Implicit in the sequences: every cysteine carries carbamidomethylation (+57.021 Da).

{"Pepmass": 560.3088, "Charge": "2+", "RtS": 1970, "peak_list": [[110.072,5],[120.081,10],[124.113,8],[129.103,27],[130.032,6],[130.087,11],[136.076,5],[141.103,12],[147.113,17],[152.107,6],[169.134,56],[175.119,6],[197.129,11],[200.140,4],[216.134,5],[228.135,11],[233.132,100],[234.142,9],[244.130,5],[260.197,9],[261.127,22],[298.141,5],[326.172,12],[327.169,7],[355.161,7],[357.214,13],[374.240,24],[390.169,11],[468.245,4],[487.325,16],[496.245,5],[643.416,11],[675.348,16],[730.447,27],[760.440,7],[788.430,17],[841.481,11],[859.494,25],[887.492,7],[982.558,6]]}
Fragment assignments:
mz,ion
147.113,y1
260.197,y2
374.240,y3
487.325,y4
643.416,y6
730.447,y7
859.494,y8
261.127,b2
390.169,b3
129.103,y1-H2O
130.087,y1-NH3
357.214,y3-NH3
841.481,y8-H2O
197.129,b2-CH4SO
326.172,b3-CH4SO
233.132,a2
200.140,internal IN-CO
228.135,internal IN
244.130,internal SGV
Candidate: M[Oxidation]IESGVINLK
Confidence: 99%
Mods: oxidation on M1
Molecular formula: C48H86N12O16S
Calculated monoisotopic mass: 1118.6005 Da
Precursor mass error: +2.2 ppm
Matched intensity: 64%
Bond coverage: 7 of 9
Taxon: Homo sapiens
Stretches of unproven order: M1-I2, G5-V6

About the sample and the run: Sample from Homo sapiens. Fragmentation method: HCD.